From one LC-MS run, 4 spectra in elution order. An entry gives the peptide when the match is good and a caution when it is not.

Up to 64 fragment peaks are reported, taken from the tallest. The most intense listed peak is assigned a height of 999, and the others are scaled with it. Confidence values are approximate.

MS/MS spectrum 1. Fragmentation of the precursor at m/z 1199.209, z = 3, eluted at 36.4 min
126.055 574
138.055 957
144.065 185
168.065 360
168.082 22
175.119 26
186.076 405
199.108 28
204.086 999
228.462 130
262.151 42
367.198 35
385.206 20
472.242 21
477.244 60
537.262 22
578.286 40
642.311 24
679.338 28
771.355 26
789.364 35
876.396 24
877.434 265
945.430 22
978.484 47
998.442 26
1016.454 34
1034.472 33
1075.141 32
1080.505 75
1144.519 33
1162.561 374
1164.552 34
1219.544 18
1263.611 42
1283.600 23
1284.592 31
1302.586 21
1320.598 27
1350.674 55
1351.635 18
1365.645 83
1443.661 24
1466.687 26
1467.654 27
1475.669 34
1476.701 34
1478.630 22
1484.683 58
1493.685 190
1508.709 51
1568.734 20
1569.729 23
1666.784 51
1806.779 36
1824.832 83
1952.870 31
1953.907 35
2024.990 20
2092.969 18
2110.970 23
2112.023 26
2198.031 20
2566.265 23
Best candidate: TPSVSTSESSAGAGTGTGTSTPSTPTTTSQSR, carrying O-linked sugar of composition HexNAc3 (+609.238 Da) at an undetermined site 0.90
Fragment assignments:
HexNAc fragment: 138.055
HexNAc fragment: 144.065
HexNAc-2H2O: 168.065
y1: 175.119
HexNAc-H2O: 186.076
b2: 199.108
HexNAc: 204.086
y2: 262.151
b4-H2O: 367.198
b4: 385.206
b5: 472.242
y4: 477.244
y5: 578.286
b7-H2O: 642.311
y6: 679.338
b8-H2O: 771.355
b8: 789.364
b9: 876.396
y8: 877.434
b10-H2O: 945.430
y9: 978.484
b11-H2O: 1016.454
b11: 1034.472
b13-H2O: 1144.519
y11: 1162.561
b14: 1219.544
y12: 1263.611
b15-H2O: 1302.586
b15: 1320.598
y13: 1350.674
Y0++: 1493.685
y15: 1508.709
y17: 1666.784
b21-H2O: 1806.779
b21: 1824.832
y23-H2O: 2092.969
y23: 2110.970
y24: 2198.031

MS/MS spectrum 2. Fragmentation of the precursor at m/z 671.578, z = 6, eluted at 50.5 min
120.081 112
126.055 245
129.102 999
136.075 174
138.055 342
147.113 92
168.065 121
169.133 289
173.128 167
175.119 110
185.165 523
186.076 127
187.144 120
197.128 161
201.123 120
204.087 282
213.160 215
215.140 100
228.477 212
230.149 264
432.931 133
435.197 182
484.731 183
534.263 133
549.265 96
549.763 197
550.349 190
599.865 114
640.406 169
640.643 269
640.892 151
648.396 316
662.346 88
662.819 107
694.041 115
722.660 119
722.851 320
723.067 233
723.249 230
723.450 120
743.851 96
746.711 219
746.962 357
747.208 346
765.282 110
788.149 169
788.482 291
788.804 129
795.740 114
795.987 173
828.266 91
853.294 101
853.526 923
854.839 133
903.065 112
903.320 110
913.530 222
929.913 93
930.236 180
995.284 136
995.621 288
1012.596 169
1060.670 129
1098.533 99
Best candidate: unassigned

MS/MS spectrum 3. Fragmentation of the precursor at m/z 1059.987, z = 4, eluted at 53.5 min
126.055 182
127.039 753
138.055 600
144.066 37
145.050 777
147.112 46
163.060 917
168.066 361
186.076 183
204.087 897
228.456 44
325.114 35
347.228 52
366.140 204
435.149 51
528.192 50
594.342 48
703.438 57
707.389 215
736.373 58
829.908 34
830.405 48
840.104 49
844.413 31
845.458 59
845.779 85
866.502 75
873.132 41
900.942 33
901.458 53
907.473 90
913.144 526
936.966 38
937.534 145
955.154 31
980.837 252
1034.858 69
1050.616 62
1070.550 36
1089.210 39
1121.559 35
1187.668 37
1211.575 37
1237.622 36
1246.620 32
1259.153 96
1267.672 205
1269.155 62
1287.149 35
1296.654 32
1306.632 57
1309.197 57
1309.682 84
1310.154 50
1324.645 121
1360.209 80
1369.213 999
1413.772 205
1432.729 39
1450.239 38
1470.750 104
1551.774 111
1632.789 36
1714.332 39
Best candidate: LSGNNLHN[+1702.5813]ASIPEHLAYGSVITVK 0.90
Modifications: an N-glycan of composition HexNAc2Hex8 on N8
Backbone bonds with an ion: 9 of 23
Stretches of unproven order: L1-H7, N8-I11, P12-E13, G18-I21, T22-V23
Fragment assignments:
HexNAc fragment: 138.055
HexNAc fragment: 144.066
y1: 147.112
HexNAc-2H2O: 168.066
HexNAc-H2O: 186.076
HexNAc: 204.087
y3: 347.228
HexHexNAc: 366.140
Hex2HexNAc: 528.192
y11++: 594.342
y7: 703.438
y13++: 707.389
b7: 736.373
y8: 866.502
Y1+++: 913.144
y9: 937.534
Y2+++: 980.837
Y3+++: 1034.858
y10: 1050.616
b11: 1121.559
y11: 1187.668
Y0++: 1267.672
Y1++: 1369.213
y13: 1413.772
Y2++: 1470.750
Y3++: 1551.774
Y4++: 1632.789

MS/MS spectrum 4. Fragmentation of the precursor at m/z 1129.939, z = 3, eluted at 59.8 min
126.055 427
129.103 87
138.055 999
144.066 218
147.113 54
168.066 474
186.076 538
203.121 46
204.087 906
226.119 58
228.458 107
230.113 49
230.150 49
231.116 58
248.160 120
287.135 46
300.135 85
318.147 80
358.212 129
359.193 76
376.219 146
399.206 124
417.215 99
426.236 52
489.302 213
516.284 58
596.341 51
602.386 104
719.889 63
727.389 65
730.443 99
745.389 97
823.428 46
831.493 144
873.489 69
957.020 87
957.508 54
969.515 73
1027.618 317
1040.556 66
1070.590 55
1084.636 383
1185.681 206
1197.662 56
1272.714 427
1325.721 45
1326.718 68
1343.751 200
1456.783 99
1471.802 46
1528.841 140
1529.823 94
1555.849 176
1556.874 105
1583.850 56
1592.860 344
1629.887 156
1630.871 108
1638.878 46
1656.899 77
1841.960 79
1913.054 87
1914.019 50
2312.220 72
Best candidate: VMSVVQTKPVQTSAVTGQASTGPVTQIIQTK, carrying O-linked sugar of composition HexNAc1 (+203.079 Da) at an undetermined site 0.90
Fragment assignments:
y1-H2O: 129.103
HexNAc fragment: 138.055
HexNAc fragment: 144.066
y1: 147.113
HexNAc-2H2O: 168.066
HexNAc-H2O: 186.076
a2: 203.121
HexNAc: 204.087
int. QT: 230.113
y2-H2O: 230.150
b2: 231.116
y2: 248.160
int. TGQ: 287.135
b3-H2O: 300.135
b3: 318.147
y3-H2O: 358.212
y3-NH3: 359.193
y3: 376.219
b4-H2O: 399.206
b4: 417.215
int. PVQT: 426.236
y4: 489.302
b5: 516.284
y5: 602.386
b14-H2O++: 719.889
y6: 730.443
b7: 745.389
y7: 831.493
b8: 873.489
b19++: 957.020
y9: 1027.618
y10: 1084.636
y11: 1185.681
b11: 1197.662
y12: 1272.714
y13-NH3: 1326.718
y13: 1343.751
b14: 1456.783
y14: 1471.802
y15: 1528.841
b15: 1555.849
Y0++: 1592.860
y16: 1629.887
b16-H2O: 1638.878
b16: 1656.899
b18: 1841.960
y23: 2312.220

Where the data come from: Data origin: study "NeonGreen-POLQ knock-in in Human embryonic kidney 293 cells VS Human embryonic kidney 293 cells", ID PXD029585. The sample derives from Homo sapiens. Experimental condition: strain: HEK-293T; material: nuclear extract; extract: mNeonGreen-Trap immunoprecipitation. The digesting enzyme was trypsin. Peptides were fragmented with HCD and the spectra were recorded on Orbitrap Exploris 480.